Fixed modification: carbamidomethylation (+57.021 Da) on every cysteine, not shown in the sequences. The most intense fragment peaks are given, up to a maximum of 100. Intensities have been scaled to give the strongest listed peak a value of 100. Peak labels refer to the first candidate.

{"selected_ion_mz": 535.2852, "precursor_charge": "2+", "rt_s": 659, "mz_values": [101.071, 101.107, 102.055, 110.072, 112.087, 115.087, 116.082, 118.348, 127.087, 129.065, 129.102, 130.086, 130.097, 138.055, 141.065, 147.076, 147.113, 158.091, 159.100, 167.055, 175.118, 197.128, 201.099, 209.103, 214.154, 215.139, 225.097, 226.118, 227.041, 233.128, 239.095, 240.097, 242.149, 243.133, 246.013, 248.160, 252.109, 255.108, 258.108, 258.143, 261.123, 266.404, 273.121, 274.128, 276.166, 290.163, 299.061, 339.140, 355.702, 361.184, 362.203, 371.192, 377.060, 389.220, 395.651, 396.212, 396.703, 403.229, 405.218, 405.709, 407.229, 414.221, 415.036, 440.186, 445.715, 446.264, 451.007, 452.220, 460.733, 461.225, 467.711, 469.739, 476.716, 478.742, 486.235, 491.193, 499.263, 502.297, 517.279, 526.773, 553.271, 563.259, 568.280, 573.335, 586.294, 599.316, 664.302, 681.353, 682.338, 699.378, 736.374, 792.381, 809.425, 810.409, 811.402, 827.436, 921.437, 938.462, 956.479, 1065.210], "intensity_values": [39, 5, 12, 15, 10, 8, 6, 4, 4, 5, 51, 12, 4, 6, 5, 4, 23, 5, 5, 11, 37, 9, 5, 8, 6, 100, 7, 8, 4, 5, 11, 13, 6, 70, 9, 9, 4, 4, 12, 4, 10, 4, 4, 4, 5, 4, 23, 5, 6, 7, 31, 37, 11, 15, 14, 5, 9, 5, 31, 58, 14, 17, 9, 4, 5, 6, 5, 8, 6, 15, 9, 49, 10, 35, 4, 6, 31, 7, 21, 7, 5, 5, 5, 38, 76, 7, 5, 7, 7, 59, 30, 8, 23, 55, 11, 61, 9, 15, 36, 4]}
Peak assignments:
* 147.113 = y1 +K
* 248.160 = y2 +T
* 362.203 = y3 +N
* 499.263 = y4 +H
* 586.294 = y5 +S
* 699.378 = y6 +L
* 827.436 = y7 +Q
* 414.221 = y7^2
* 956.479 = y8 +E
* 478.742 = y8^2
* 243.133 = b2 +IE
* 371.192 = b3 +Q
* 129.102 = y1-H2O
* 130.086 = y1-NH3
* 568.280 = y5-H2O
* 809.425 = y7-H2O
* 810.409 = y7-NH3
* 405.218 = y7-H2O^2
* 405.709 = y7-NH3^2
* 938.462 = y8-H2O
* 469.739 = y8-H2O^2
* 215.139 = a2
* 526.773 = p-NH3^2
* 214.154 = QL-CO internal
* 225.097 = SH internal
* 240.097 = EQ-H2O internal
* 242.149 = QL internal
* 252.109 = HN internal
* 258.108 = EQ internal
* 339.140 = SHN internal
* 440.186 = SHNT internal
* 101.071 = immonium Q
* 101.107 = immonium K
* 102.055 = immonium E
* 110.072 = immonium H
Proposed peptide: IEQLSHNTK [0.99]
Elemental formula: C45H76N14O16 | Monoisotopic mass: 1068.5564 Da | Mass error: -0.5 ppm | Share of listed intensity explained: 64% | Residues the ladder does not order: none

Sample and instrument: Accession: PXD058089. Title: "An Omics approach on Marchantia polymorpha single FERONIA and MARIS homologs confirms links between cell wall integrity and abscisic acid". The sample originates from Marchantia polymorpha. Recorded for this sample: run type: fraction series; material: thallus with rhizoids; pooled conditions: Tak-1, Tak-2, Mpfer-1, Mpmri-1; extract: strong cation exchange fractionation; fraction: SCX fraction 8. Protease: trypsin. Instrument: Q Exactive Plus; fragmentation: HCD.